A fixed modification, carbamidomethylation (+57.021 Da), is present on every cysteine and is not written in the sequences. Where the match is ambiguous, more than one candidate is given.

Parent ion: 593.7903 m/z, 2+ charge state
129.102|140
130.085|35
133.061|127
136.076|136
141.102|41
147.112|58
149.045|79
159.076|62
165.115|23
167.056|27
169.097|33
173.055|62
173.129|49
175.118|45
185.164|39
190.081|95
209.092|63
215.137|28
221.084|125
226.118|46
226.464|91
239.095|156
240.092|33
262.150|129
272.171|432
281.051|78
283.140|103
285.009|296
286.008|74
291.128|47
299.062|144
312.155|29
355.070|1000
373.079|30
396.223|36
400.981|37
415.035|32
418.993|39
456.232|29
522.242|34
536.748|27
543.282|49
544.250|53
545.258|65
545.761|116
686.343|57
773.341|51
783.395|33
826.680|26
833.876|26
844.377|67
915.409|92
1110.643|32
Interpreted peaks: 159.076 [b2], 175.118 [y1], 272.171 [y2], 396.223 [b5-H2O], 543.282 [y5], 773.341 [y7], 844.377 [y8], 915.409 [b10]
Proposed sequence: TGLAADDGVDPR (prob. 99%)
Mods: none
Monoisotopic mass: 1185.5626 Da
Error: +2.9 ppm
Share of listed intensity explained: 17%
Bond coverage: 6 of 11
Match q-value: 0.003
Neutral mass: 1185.566 Da

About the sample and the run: FLAG immunoprecipitation from cell lysates; reduction with TCEP, alkylation with iodoacetamide, trypsin digestion 16 h at 37 °C, C18 cleanup; LC-MS/MS on Orbitrap, Proteome Discoverer results. Recorded for this sample: organism: Mycobacterium smegmatis; material: cell lysate immunoprecipitate; treatment: anti-FLAG pull-down; time: 12 h growth. Cleavage enzyme: trypsin. Precursors were fragmented using HCD; instrument: orbitrap.